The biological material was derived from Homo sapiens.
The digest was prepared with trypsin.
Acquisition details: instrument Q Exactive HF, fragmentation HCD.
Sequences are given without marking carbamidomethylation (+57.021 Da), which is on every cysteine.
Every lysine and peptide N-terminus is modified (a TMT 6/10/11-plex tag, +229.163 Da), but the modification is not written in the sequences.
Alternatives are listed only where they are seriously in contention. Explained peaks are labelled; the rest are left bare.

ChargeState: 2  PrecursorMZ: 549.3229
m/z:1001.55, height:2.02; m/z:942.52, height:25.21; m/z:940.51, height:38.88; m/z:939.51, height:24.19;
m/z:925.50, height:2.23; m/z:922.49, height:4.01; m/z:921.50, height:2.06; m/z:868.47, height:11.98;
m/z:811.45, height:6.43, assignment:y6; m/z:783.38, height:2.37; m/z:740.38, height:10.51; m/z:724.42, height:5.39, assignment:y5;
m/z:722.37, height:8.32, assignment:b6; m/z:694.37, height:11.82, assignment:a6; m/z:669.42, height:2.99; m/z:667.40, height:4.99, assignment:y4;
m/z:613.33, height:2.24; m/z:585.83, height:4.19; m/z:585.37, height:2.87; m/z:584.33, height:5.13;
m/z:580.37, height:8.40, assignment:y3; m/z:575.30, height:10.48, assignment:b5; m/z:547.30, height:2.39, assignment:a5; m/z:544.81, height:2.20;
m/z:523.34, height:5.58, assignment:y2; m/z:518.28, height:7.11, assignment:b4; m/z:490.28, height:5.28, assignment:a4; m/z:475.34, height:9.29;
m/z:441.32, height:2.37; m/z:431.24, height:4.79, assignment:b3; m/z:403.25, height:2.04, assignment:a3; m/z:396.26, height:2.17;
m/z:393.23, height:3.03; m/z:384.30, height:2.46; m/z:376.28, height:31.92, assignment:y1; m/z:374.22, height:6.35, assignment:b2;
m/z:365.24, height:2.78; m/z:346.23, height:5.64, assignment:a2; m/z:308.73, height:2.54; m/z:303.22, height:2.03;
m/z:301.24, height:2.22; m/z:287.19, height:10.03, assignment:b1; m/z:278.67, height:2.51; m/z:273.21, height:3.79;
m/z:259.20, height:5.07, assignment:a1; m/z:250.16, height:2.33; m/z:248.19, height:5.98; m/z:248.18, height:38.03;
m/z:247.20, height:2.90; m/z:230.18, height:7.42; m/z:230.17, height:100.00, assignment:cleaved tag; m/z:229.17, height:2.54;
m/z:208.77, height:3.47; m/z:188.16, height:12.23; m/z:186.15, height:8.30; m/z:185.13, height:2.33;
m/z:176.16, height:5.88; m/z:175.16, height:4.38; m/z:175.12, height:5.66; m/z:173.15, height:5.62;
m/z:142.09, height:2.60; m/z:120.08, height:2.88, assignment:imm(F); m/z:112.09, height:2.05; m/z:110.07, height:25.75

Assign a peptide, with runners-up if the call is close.
GSGSGFK - very strong, 99%

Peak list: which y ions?
y1, y2, y3, y4, y5 and y6.